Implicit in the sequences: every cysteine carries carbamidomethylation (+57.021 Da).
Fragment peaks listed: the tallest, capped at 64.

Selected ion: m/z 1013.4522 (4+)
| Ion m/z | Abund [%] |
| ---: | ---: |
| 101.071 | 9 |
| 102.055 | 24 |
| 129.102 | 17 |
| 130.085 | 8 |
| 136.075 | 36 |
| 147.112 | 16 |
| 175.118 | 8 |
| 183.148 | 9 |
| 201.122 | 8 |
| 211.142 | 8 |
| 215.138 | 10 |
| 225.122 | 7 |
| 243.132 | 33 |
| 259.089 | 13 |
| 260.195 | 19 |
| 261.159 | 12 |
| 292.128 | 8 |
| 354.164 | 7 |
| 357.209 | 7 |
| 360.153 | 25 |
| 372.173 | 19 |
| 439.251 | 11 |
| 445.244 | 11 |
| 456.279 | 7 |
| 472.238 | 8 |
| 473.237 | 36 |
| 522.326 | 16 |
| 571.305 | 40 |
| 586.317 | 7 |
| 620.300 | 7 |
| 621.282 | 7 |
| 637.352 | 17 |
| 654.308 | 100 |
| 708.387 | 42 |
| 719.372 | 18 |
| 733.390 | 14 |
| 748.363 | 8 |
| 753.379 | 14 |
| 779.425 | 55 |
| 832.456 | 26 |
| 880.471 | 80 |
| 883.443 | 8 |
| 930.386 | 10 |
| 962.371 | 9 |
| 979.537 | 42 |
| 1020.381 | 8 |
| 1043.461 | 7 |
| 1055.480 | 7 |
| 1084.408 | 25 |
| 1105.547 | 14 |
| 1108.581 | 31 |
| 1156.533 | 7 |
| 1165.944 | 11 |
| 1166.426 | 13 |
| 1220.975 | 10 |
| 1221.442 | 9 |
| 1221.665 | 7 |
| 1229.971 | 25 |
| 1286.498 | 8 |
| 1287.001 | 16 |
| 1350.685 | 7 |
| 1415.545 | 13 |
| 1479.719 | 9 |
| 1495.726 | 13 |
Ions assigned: y(1) 147.112 | y(2) 260.195 | y(4) 522.326 | y(5) 637.352 | y(6) 708.387 | y(7) 779.425 | y(8) 880.471 | y(9) 979.537 | y(10) 1108.581 | y(11) 1221.665 | b(3) 357.209 | b(4) 456.279 | b(5) 571.305 | b(8) 883.443 | b(17)^2 962.371 | b(19)^2 1084.408 | b(20)^2 1165.944 | b(21)^2 1229.971 | b(22)^2 1286.498 | b(24)^2 1415.545 | y(1)-H2O 129.102 | y(1)-NH3 130.085 | b(2)-NH3 211.142 | b(4)-NH3 439.251 | b(21)-H2O^2 1220.975 | internal VT 201.122 | internal LE-CO 215.138 | internal LE-H2O 225.122 | internal LE 243.132 | internal EE 259.089 | internal YQ 292.128 | internal LEE-H2O 354.164 | internal LEE 372.173 | internal KEVD 472.238 | imm. Q 101.071 | imm. E 102.055 | imm. Y 136.075 | b(22)^2 iso1 1287.001
Ranked matches: {"VKEVDPNTGDCDDEGYEDEYQLEELEVTAADYVLK": 0.99}
Elemental formula: C173H260N40O70S
Monoisotopic mass: 4049.7736 Da
Explained intensity: 64%
Cleavages seen: 19 of 34
Organism: Marchantia polymorpha
Neutral mass: 4049.780 Da
Residues the ladder does not order: V1-E3, P6-T8, G9-E17, D18-E19, Y32-V33

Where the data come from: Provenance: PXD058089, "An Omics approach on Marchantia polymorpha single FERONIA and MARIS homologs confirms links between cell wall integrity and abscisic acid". Taxon: Marchantia polymorpha. Experimental condition: run type: fraction series; material: thallus with rhizoids; pooled conditions: Tak-1, Tak-2, Mpfer-1, Mpmri-1; extract: strong cation exchange fractionation; fraction: SCX fraction 5. The protease used was trypsin. Precursors were fragmented using HCD; instrument: Q Exactive Plus.